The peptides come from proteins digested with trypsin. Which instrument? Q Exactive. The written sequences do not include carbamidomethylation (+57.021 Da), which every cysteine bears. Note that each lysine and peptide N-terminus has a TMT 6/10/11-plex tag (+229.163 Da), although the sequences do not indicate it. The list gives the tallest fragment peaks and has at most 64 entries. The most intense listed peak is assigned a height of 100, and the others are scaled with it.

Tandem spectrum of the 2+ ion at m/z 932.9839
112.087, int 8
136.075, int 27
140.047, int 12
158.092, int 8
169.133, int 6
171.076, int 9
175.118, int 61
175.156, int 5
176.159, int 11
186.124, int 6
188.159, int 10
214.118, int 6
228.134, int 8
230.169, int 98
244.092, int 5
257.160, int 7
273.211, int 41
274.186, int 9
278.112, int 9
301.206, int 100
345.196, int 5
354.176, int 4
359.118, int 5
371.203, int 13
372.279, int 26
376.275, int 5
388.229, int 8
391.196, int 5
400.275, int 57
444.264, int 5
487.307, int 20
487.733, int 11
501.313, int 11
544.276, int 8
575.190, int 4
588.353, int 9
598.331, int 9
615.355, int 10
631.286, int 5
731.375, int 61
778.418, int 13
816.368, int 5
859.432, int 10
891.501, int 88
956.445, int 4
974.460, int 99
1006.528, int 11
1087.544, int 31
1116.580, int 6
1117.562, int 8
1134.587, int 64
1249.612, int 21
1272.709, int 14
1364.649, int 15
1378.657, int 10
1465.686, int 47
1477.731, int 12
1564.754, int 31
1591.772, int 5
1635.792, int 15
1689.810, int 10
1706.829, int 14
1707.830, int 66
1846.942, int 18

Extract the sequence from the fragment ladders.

The precursor has m/z 932.9839 and charge 2+, which gives a neutral mass of 1863.953 Da.

y series, C-terminal end first, starting from the mass of water plus a proton (19.018):
y1 175.118: +156.100 = R
y2 274.186: +99.068 = V
y3 388.229: +114.043 = N
y4 501.313: +113.084 = L/I
y5 615.355: +114.042 = N
y6 778.418: +163.063 = Y
y7 891.501: +113.083 = L/I
y8 1006.528: +115.027 = D
y9 1134.587: +128.059 = Q
y10 1249.612: +115.025 = D
y11 1378.657: +129.045 = E
y12 1465.686: +87.029 = S
y13 1564.754: +99.068 = V
Step from the last y ion to MH+: 300.21 = A with the terminal +229.16

b-ion series, N-terminus onward, starting at 1.007 (a proton):
b1 301.206: +300.199 = A with the terminal +229.16
b2 400.275: +99.069 = V
b3 487.307: +87.032 = S
b5 731.375: +244.068 = possibly D + E (order not shown)
b6 859.432: +128.057 = Q
b7 974.460: +115.028 = D
b8 1087.544: +113.084 = L/I
b10 1364.649: +277.105 = possibly N + Y (order not shown)
b11 1477.731: +113.082 = L/I
b12 1591.772: +114.041 = N
Going from the last b ion to the whole peptide (MH+ minus water): 255.18 = possibly R + V (order not shown)

The matching peptide is AVSEDQDIYNLNVR; 1863.953 Da is its calculated mass. Telling L from I takes more than these masses.

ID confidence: almost certain
Peak assignments: imm R-NH3 = 112.087 | imm Y = 136.075 | y1-NH3+ = 158.092 | y1+ = 175.118 | internal-NV-CO = 186.124 | internal-NV = 214.118 | internal-NL = 228.134 | tag ion = 230.169 | internal-DQ = 244.092 | y2-NH3+ = 257.160 | a1+ = 273.211 | y2+ = 274.186 | internal-YN = 278.112 | b1+ = 301.206 | internal-DQD = 359.118 | y3-NH3+ = 371.203 | a2+ = 372.279 | y3+ = 388.229 | internal-IYN = 391.196 | b2+ = 400.275 | b3+ = 487.307 | y4+ = 501.313 | y5+ = 615.355 | b5+ = 731.375 | y6+ = 778.418 | b6+ = 859.432 | y7+ = 891.501 | b7-H2O+ = 956.445 | b7+ = 974.460 | y8+ = 1006.528 | b8+ = 1087.544 | y9-H2O+ = 1116.580 | y9-NH3+ = 1117.562 | y9+ = 1134.587 | y10+ = 1249.612 | b10+ = 1364.649 | y11+ = 1378.657 | y12+ = 1465.686 | b11+ = 1477.731 | y13+ = 1564.754 | b12+ = 1591.772